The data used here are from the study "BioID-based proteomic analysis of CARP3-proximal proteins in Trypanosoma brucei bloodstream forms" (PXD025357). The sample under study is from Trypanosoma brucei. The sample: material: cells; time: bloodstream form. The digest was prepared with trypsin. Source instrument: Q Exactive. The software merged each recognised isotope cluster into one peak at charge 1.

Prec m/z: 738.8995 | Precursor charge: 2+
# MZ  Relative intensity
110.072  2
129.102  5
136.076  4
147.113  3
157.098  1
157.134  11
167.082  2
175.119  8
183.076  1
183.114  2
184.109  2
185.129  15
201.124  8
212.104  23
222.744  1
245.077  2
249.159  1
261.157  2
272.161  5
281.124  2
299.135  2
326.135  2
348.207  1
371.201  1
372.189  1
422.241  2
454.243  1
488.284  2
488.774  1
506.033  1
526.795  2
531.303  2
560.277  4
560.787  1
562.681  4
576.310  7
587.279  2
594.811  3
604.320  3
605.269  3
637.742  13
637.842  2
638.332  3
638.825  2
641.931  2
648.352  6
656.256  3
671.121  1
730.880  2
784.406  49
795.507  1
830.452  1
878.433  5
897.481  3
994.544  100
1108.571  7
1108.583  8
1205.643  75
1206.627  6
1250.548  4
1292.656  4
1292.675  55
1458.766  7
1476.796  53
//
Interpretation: ALSPNPLHASNTVR
How sure: secure
Mods: none
Formula: C63H105N21O20
Calculated monoisotopic mass: 1475.7845 Da
Intensity explained: 78%
Bonds covered: 8 of 13
Residues whose order the peaks leave open: A1-L2, P6-L7, S10-V13
Marked peaks:
y9	994.544
y11	1205.643
y12	1292.675
parent	1476.796
y7	784.406
internal PN	212.104
b2	185.129
a2	157.134
internal LS	201.124
y10	1108.583
y1	175.119
y5	576.310
b3	272.161
y12-NH3++	638.332
y11-NH3++	594.811
internal SPN	299.135
Imm-H	110.072
internal PN-CO	184.109
internal SPN-H2O	281.124
internal PNPL	422.241
internal LS-H2O	183.114
b8	830.452
y9-H2O++	488.774